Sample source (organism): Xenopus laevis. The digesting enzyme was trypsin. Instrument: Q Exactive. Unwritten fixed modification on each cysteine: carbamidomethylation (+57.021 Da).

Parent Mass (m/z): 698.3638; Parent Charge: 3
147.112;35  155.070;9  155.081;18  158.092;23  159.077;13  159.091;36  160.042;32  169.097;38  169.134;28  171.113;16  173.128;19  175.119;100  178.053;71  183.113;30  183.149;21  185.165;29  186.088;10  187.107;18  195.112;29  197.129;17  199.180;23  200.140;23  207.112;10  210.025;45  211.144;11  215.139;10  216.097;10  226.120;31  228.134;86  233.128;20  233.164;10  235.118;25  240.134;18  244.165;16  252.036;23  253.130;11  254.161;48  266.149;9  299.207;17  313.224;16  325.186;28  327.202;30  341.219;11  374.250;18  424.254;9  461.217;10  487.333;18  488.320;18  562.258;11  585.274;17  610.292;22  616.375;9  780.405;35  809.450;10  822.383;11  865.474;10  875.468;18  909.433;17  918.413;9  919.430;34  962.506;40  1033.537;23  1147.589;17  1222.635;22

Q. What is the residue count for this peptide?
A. 20 residues.

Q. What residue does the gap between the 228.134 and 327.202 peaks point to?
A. The two peaks differ by 99.068; this matches valine (V), residue mass 99.068.

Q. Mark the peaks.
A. y1 +R 175.119, y3 +AK 374.250, y4 +L 487.333, y5 +E 616.375, y7 +CV 875.468, y8 +S 962.506, y9 +A 1033.537, y10 +N 1147.589, b3 +GGL 228.134, b4 +V 327.202, y1-NH3 158.092, a3 200.140, a4 299.207, int LAK 313.224

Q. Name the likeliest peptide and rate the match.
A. GGLVLFSANSNASCVELAKR
P(correct): 99%
Could also be: none found

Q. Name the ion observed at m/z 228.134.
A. mz=228.134; ion=b3; description=the first 3 residues (GGL), charge 1+

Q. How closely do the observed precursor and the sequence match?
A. The theoretical value, m/z 698.3651, yields a relative error of -1.9 ppm.